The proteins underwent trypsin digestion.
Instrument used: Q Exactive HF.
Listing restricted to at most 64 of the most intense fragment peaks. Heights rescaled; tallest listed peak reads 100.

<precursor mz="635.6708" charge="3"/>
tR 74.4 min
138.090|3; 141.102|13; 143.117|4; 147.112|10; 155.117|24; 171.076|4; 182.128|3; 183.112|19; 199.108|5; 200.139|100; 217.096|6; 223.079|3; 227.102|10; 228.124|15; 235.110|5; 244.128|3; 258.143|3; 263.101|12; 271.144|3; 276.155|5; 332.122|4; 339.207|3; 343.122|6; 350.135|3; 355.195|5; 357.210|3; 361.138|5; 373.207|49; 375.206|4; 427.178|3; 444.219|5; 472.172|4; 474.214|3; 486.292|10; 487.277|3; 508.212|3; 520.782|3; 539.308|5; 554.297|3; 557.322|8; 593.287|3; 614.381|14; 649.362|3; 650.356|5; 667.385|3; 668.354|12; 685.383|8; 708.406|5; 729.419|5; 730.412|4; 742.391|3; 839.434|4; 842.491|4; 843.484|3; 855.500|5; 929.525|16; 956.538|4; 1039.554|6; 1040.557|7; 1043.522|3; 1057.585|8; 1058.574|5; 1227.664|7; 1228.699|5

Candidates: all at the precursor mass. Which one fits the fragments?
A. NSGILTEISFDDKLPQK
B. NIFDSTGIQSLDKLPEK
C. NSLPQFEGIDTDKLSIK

B
Matched b and y ions per candidate: 2 for A, 11 for B and 1 for C.

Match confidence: confident, 99%
Peak identities:
147.112  y1
199.108  internal PE-CO
200.139  a2
227.102  internal PE
244.128  internal DK
258.143  y2-H2O
263.101  internal FD
276.155  y2
332.122  internal FDS-H2O
350.135  internal FDS
355.195  y3-H2O
357.210  internal LDK
373.207  y3
375.206  b3
486.292  y4
520.782  y9-NH3++
614.381  y5
729.419  y6
839.434  y15++
842.491  y7
929.525  y8
1040.557  y9-NH3
1057.585  y9